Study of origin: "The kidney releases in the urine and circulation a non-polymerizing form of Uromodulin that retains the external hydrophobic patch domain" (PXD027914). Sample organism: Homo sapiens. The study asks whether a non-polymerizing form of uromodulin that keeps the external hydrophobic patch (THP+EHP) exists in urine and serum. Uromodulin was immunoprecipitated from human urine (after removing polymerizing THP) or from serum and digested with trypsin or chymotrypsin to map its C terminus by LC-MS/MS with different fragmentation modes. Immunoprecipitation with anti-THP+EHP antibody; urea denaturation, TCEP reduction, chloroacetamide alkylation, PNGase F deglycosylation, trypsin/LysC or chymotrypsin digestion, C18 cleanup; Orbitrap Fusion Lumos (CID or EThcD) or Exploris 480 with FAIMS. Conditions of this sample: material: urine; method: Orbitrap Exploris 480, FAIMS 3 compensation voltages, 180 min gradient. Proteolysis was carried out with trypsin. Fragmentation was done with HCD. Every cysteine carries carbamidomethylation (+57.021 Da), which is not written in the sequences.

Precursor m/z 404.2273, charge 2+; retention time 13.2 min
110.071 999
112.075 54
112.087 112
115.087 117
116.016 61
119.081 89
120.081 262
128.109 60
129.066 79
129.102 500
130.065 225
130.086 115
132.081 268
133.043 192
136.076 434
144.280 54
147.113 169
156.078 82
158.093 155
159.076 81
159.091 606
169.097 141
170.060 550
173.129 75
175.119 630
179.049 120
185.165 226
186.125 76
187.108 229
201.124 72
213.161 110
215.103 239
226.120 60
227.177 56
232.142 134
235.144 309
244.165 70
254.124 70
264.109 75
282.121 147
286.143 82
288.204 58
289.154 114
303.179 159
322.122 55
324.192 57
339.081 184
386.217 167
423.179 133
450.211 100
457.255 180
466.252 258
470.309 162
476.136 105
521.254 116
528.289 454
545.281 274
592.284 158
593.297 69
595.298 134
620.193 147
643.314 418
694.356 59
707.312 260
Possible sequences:
- LVEPHGR - 95%
Modifications: none
Calculated monoisotopic mass: 806.4399 Da
Precursor error: +0.2 ppm
Share of listed intensity explained: 24%
Cleavages seen: 5 of 6
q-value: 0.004
Protein: Serine hydroxymethyltransferase, cytosolic (SHMT1, P34896)
Organism: Homo sapiens
Fragment ions: imm H at 110.07, y1 at 175.12, y4 at 466.25, a2 at 185.17, y1-NH3 at 158.09, y5 at 595.30, y2 at 232.14, imm R-NH3 at 112.09, b2 at 213.16, y6 at 694.36, b3-H2O at 324.19